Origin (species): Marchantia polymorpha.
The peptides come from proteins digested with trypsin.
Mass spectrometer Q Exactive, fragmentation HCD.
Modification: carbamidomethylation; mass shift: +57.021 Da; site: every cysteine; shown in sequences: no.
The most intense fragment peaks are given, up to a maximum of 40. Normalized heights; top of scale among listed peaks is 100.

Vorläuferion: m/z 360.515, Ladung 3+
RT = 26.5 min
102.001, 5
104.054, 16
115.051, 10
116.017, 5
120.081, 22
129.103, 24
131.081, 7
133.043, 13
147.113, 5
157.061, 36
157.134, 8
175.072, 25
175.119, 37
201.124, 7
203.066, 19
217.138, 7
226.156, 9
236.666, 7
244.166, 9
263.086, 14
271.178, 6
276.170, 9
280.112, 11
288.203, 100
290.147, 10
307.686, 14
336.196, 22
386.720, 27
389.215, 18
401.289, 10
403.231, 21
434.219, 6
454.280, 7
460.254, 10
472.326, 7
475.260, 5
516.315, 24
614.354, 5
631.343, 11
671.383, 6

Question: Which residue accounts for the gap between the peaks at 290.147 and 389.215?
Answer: Difference 99.068, in line with valine (V) (residue mass 99.068).

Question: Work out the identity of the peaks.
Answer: 175.12 y1 | 386.72 y7^2+ | 336.20 y6^2+ | 120.08 imm(F) | 389.22 y3 | 307.69 y5^2+ | 133.04 a1 | 280.11 a2 | 460.25 y8^2+ | 290.15 y2 | 671.38 y6

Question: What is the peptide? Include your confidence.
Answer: {"CFTGPKVDR": "secure, 99%"}

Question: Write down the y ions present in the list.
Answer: y1, y2, y3, y5, y6, y7 and y8.